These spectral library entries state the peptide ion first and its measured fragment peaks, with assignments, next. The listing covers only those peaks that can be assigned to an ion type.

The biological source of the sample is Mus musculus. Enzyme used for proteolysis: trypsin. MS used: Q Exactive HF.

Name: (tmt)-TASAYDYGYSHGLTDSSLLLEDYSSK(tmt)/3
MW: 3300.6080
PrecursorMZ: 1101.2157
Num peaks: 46
110.072 999 imm(H)
136.076 602 imm(Y)
167.093 60 internal-HG-CO
195.088 147 internal-HG
197.104 102 internal-SH-CO
225.099 113 internal-SH
230.171 617 tag ion
279.099 51 internal-YD
282.120 119 internal-SHG
303.223 73 a1
331.218 168 b1
376.276 254 y1
402.256 180 b2
463.309 259 y2
489.288 180 b3
532.330 82 y3-H2O
550.341 296 y3
560.326 332 b4
695.395 84 y4-H2O
713.405 540 y4
714.327 112 b11-H2O 2+
723.330 56 b11 2+
723.390 183 b5
723.833 57 b11 2+ isotope
742.837 56 b12-H2O 2+
751.844 311 b12 2+
808.385 112 b13 2+
828.432 259 y5
838.417 994 b6
849.906 69 b14-H2O 2+
916.423 124 b15 2+
939.468 59 y6-H2O
957.476 289 y6
959.937 47 b16 2+
994.445 100 b17-H2O 2+
1001.479 186 b7
1058.502 513 b8
1070.560 282 y7
1183.645 158 y8
1193.571 149 a9
1221.567 253 b9
1280.600 60 a10
1290.588 165 b10-H2O
1296.724 52 y9
1308.598 277 b10
1470.796 50 y11
Reliability: 0.99

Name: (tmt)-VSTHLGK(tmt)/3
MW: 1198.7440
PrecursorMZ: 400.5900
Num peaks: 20
110.072 999 imm(H)
223.156 25 internal-HL-CO
230.171 338 tag ion
251.150 15 internal-HL
301.244 80 a1
318.687 12 b4-H2O 2+
327.693 15 b4 2+
329.239 128 b1
342.225 10 y4 2+
376.276 139 y1
388.277 31 a2
398.261 41 b2-H2O
416.271 269 b2
433.298 440 y2
489.324 156 a3
499.309 145 b3-H2O
517.319 283 b3
546.383 190 y3
626.383 42 a4
654.379 32 b4
Reliability: 0.99

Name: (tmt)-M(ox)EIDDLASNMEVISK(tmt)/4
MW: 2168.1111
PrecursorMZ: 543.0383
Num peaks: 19
102.056 133 imm(E)
104.053 79 imm(M)
230.171 548 tag ion
273.119 58 internal-ASN
376.276 932 y1
377.206 122 b1
442.251 186 b2-CH4SO
463.308 999 y2
506.249 290 b2
555.333 51 b3-CH4SO
576.393 384 y3
619.333 101 b3
670.363 115 b4-CH4SO
675.463 137 y4
734.361 67 b4
785.389 406 b5-CH4SO
804.506 53 y5
849.388 527 b5
962.469 81 b6
Reliability: 0.99